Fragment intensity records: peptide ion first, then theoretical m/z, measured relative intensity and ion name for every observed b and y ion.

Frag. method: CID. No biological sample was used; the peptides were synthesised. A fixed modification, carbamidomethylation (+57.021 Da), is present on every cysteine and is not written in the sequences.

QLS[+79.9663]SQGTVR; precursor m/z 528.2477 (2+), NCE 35
175.1190 = 140 <y1>;
242.1499 = 70 <b2>;
274.1874 = 230 <y2>;
324.1772 = 10 <y6++>;
375.2350 = 110 <y3>;
407.6764 = 30 <y7++>;
409.1483 = 40 <b3>;
432.2565 = 810 <y4>;
464.2184 = 60 <y8++>;
496.1803 = 1000 <b4>;
560.3151 = 180 <y5>;
624.2389 = 30 <b5>;
647.3471 = 90 <y6>;
814.3455 = 200 <y7>;
881.3765 = 20 <b8>;
927.4296 = 10 <y8>

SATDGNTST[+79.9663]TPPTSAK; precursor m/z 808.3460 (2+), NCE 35
305.1819 = 40 <y3>;
375.1510 = 30 <b4>;
406.2296 = 30 <y4>;
485.2181 = 20 <y9++>;
503.2824 = 60 <y5>;
546.2155 = 30 <b6>;
592.7634 = 40 <y11++>;
600.3351 = 1000 <y6>;
621.2741 = 30 <y12++>;
647.2631 = 50 <b7>;
678.7876 = 50 <y13++>;
701.3828 = 150 <y7>;
729.3114 = 110 <y14++>;
734.2952 = 30 <b8>;
764.8300 = 40 <y15++>;
882.3969 = 150 <y8>;
915.3091 = 10 <b9>;
969.4289 = 250 <y9>;
1016.3568 = 80 <b10>;
1070.4766 = 70 <y10>;
1184.5195 = 40 <y11>;
1241.5409 = 70 <y12>;
1311.5100 = 20 <b13>;
1356.5679 = 20 <y13>;
1398.5421 = 10 <b14>

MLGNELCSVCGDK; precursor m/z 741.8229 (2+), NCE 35
245.1318 = 75 <b2>;
262.1397 = 15 <y2>;
302.1533 = 45 <b3>;
319.1612 = 134 <y3>;
333.1498 = 30 <y6++>;
413.1651 = 45 <y7++>;
416.1962 = 75 <b4>;
469.7072 = 75 <y8++>;
479.1919 = 522 <y4>;
534.2285 = 45 <y9++>;
545.2388 = 164 <b5>;
578.2603 = 179 <y5>;
591.2499 = 30 <y10++>;
619.7606 = 343 <y11++>;
658.3229 = 164 <b6>;
665.2923 = 642 <y6>;
676.3027 = 284 <y12++>;
818.3535 = 60 <b7>;
825.3229 = 1000 <y7>;
905.3856 = 45 <b8>;
938.4070 = 851 <y8>;
1004.4540 = 149 <b9>;
1067.4496 = 284 <y9>;
1164.4846 = 119 <b10>;
1181.4926 = 134 <y10>;
1221.5061 = 90 <b11>;
1238.5140 = 657 <y11>;
1336.5331 = 104 <b12>;
1351.5980 = 30 <y12>

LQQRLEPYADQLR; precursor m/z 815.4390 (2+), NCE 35
383.1981 = 20 <y6++>;
416.2616 = 540 <y3>;
431.7245 = 20 <y7++>;
496.2458 = 20 <y8++>;
514.7798 = 30 <b8++>;
526.3096 = 110 <b4>;
531.2885 = 50 <y4>;
550.2984 = 30 <b9++>;
552.7878 = 20 <y9++>;
602.3256 = 50 <y5>;
607.8118 = 20 <b10++>;
630.8384 = 40 <y10++>;
639.3937 = 90 <b5>;
671.8411 = 20 <b11++>;
694.8677 = 70 <y11++>;
728.3832 = 30 <b12++>;
758.8970 = 60 <y12++>;
765.3890 = 60 <y6>;
768.4363 = 640 <b6>;
862.4418 = 870 <y7>;
865.4890 = 10 <b7>;
991.4843 = 170 <y8>;
1028.5524 = 60 <b8>;
1099.5895 = 100 <b9>;
1104.5684 = 210 <y9>;
1214.6165 = 1000 <b10>;
1342.6750 = 60 <b11>;
1455.7590 = 110 <b12>

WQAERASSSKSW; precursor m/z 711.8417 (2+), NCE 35
292.1292 = 80 <y2>;
315.1452 = 60 <b2>;
386.1823 = 20 <b3>;
415.2012 = 20 <b7++>;
420.2242 = 30 <y3>;
502.2332 = 20 <b9++>;
507.2562 = 40 <y4>;
515.2249 = 30 <b4>;
554.7727 = 30 <y10++>;
566.2807 = 180 <b10++>;
594.2882 = 60 <y5>;
609.7968 = 1000 <b11++>;
618.8020 = 260 <y11++>;
671.3260 = 110 <b5>;
681.3203 = 90 <y6>;
742.3631 = 40 <b6>;
752.3574 = 20 <y7>;
829.3951 = 60 <b7>;
908.4584 = 40 <y8>;
916.4272 = 80 <b8>;
1003.4592 = 150 <b9>;
1037.5011 = 50 <y9>;
1108.5382 = 210 <y10>;
1131.5542 = 290 <b10>;
1218.5862 = 10 <b11>

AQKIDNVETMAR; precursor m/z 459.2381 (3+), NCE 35
175.1190 = 150 <y1>;
200.1030 = 120 <b2>;
239.6257 = 80 <y4++>;
246.1561 = 180 <y2>;
278.6581 = 20 <b5++>;
304.1471 = 90 <y5++>;
328.1979 = 50 <b3>;
335.6796 = 80 <b6++>;
353.6812 = 150 <y6++>;
377.1966 = 250 <y3>;
385.2138 = 620 <b7++>;
410.7027 = 60 <y7++>;
441.2820 = 560 <b4>;
449.7351 = 1000 <b8++>;
468.2162 = 20 <y8++>;
478.2442 = 760 <y4>;
500.2589 = 90 <b9++>;
524.7582 = 60 <y9++>;
556.3090 = 100 <b5>;
565.7792 = 50 <b10++>;
588.8057 = 860 <y10++>;
601.2977 = 130 <b11++>;
607.2868 = 900 <y5>;
652.8350 = 110 <y11++>;
670.3519 = 180 <b6>;
706.3552 = 40 <y6>;
769.4203 = 140 <b7>;
820.3982 = 10 <y7>;
898.4629 = 30 <b8>

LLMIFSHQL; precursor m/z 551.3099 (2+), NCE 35
227.1754 = 350 <b2>;
242.6293 = 50 <y4++>;
260.1605 = 30 <y2>;
358.2159 = 290 <b3>;
372.7056 = 10 <y6++>;
397.2194 = 100 <y3>;
421.7333 = 20 <b7++>;
438.2258 = 260 <y7++>;
471.3000 = 520 <b4>;
484.2514 = 340 <y4>;
485.7626 = 1000 <b8++>;
494.7679 = 690 <y8++>;
618.3683 = 160 <b5>;
631.3198 = 700 <y5>;
705.4004 = 70 <b6>;
744.4039 = 420 <y6>;
842.4593 = 90 <b7>;
875.4444 = 810 <y7>;
970.5179 = 120 <b8>;
988.5284 = 30 <y8>

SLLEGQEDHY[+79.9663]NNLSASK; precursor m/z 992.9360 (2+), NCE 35
305.1819 = 70 <y3>;
314.2074 = 30 <b3>;
392.2140 = 450 <y4>;
443.2500 = 50 <b4>;
500.2715 = 30 <b5>;
505.2980 = 120 <y5>;
557.2399 = 30 <y9++>;
614.7534 = 80 <y10++>;
619.3409 = 140 <y6>;
626.7477 = 40 <b10++>;
628.3301 = 100 <b6>;
679.2747 = 40 <y11++>;
733.3839 = 240 <y7>;
740.7906 = 50 <b12++>;
743.3040 = 70 <y12++>;
757.3727 = 130 <b7>;
771.8146 = 1000 <y13++>;
797.3327 = 150 <b13++>;
836.3359 = 350 <y14++>;
840.8487 = 90 <b14++>;
872.3996 = 270 <b8>;
876.3672 = 90 <b15++>;
892.8780 = 640 <y15++>;
919.8833 = 250 <b16++>;
949.4200 = 240 <y16++>;
976.4136 = 500 <y8>;
1009.4585 = 120 <b9>;
1113.4724 = 540 <y9>;
1228.4994 = 450 <y10>;
1252.4882 = 230 <b10>;
1357.5420 = 190 <y11>;
1366.5311 = 180 <b11>;
1480.5740 = 220 <b12>;
1542.6221 = 250 <y13>;
1593.6581 = 600 <b13>;
1671.6647 = 50 <y14>;
1680.6901 = 70 <b14>;
1751.7273 = 200 <b15>;
1838.7593 = 20 <b16>